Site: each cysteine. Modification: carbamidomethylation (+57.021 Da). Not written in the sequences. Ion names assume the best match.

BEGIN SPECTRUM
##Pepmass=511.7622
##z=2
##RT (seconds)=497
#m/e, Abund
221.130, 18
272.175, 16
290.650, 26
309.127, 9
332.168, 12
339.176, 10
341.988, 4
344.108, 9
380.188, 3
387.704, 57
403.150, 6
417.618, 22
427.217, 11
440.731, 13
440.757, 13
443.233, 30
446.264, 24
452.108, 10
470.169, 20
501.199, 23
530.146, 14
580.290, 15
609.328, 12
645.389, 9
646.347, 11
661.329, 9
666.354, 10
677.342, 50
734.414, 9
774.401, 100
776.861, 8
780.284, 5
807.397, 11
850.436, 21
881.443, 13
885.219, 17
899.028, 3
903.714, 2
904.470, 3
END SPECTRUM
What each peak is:
272.175  y2
677.342  y7
339.176  y7(2+)
774.401  y8
387.704  y8(2+)
443.233  b4
580.290  b5
290.650  b5(2+)
221.130  a2
Best candidate: FTPPHGGGPR (prob. 0.99)
Mods: none
Elemental formula: C46H67N15O12
Theoretical neutral mass: 1021.5094 Da
Precursor error: +0.5 ppm
Matched intensity: 49%
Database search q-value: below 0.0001
Source protein: NACHT domain-containing protein (LOC100301263, G3N2C1)
Protein positions: 303-312
Species: Bos taurus
Neutral mass: 1021.510 Da

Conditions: Taxonomy: Bos taurus. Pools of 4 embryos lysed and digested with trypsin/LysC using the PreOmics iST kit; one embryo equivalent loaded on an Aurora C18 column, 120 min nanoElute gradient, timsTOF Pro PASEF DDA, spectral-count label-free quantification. Recorded for this sample: material: pool of 4 embryos; time: 8-12 cell stage. The peptides come from proteins digested with trypsin. The data come from timsTOF.